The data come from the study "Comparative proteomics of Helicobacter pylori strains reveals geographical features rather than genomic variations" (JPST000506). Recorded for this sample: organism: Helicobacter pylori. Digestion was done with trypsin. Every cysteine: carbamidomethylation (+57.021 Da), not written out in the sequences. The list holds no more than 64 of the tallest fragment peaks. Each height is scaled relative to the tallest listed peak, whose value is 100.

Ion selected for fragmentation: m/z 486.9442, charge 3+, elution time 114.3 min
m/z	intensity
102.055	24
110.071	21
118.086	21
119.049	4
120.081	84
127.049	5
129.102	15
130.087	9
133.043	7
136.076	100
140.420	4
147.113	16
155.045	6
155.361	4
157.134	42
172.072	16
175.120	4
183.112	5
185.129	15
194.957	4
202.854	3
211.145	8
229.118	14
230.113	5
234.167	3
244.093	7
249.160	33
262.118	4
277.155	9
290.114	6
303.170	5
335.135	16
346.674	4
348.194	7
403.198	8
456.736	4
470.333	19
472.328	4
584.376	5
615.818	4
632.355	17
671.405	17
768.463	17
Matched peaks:
  147.113 y1 +K
  470.333 y4 +PLL
  584.376 y5 +N
  671.405 y6 +S
  768.463 y7 +P
  185.129 b2 +AL
  348.194 b3 +Y
  129.102 y1-H2O
  130.087 y1-NH3
  157.134 a2
  102.055 imm E
  136.076 imm Y
Peptide matches:
* ALYLETPSNPLLK [firm]
Calculated monoisotopic mass: 1457.8130 Da | Mass error: -1.5 ppm | Matched intensity: 46% | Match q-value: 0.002 | Precursor neutral mass: 1457.811 Da | Residues whose order the peaks leave open: A1-L2, L4-T6, P10-L12